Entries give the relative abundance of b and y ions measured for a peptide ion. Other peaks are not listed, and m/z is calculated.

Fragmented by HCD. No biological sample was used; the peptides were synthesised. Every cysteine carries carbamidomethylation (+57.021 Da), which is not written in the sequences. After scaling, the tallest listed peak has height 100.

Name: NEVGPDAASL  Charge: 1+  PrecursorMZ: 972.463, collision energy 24
244.093	4 b2
343.161	7 b3
400.183	4 b4
573.288	42 y6
630.309	100 y7
683.299	22 b7
729.378	52 y8
754.337	54 b8
841.369	22 b9
858.420	4 y9

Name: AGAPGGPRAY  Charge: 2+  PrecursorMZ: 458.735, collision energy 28
129.066	3 b2
200.103	4 b3
359.188	100 y7(2+)
394.706	5 y8(2+)
506.272	2 y4
563.294	4 y5
620.315	13 y6
717.368	21 y7

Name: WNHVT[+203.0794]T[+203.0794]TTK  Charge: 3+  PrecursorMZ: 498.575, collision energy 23
301.130	64 b2
438.188	100 b3
537.257	93 b4
597.298	18 y7(2+)

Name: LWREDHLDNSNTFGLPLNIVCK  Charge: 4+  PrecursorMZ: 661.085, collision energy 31
147.113	18 y1
307.143	21 y2
406.212	19 y3
419.204	3 b6(2+)
422.241	100 y7(2+)
475.746	4 b7(2+)
478.784	3 y8(2+)
494.564	8 b12(3+)
519.296	9 y4
533.259	7 b8(2+)
585.314	3 b4
590.281	10 b9(2+)
633.339	36 y5
633.797	13 b10(2+)
690.818	36 b11(2+)
700.341	8 b5
741.342	59 b12(2+)
746.423	14 y6
814.876	9 b13(2+)
837.400	7 b6
843.387	77 b14(2+)
843.476	77 y7
899.929	26 b15(2+)
950.484	9 b7
956.560	4 y8
1013.581	17 y9
1065.511	5 b8